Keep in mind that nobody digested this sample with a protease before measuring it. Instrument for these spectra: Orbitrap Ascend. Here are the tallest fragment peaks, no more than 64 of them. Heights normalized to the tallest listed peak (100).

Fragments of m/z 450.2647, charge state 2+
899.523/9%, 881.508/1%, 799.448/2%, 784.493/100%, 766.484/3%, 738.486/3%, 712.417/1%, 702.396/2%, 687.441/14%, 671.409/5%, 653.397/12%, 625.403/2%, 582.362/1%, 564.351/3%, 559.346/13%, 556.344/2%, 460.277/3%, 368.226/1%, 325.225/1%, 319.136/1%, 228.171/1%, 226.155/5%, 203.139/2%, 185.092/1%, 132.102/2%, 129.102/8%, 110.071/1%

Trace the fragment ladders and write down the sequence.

The precursor, m/z 450.2647 with charge state 2+, has neutral mass 898.515 Da.

y-ion series, C-terminus onward, starting at 19.018 (water plus a proton):
y1 132.102: +113.084 = L/I
y2 203.139: +71.037 = A
y4 460.277: +257.138 = a gap, perhaps E + K, or R + T
y5 559.346: +99.069 = V
y6 687.441: +128.095 = K
y7 784.493: +97.052 = P
Step from the last y ion to MH+: 115.03 = D

The steps fix DPKV(257.138 Da)AL, where a mass stands for residues that they leave open. Leu and Ile weigh the same, so both are written L.

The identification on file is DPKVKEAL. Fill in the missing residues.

Gap 257.138 -> KE (257.138)
Peptide mass: 898.512 Da (calculated).

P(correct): 0.99
Marked peaks: y1 132.102, a2 185.092, y2 203.139, PK internal 226.155, KV internal 228.171, PKV internal 325.225, y4 460.277, y5 559.346, PKVKE internal 582.362, PKVKEA internal 653.397, y6 687.441, y7-H2O 766.484, y7 784.493, prec 899.523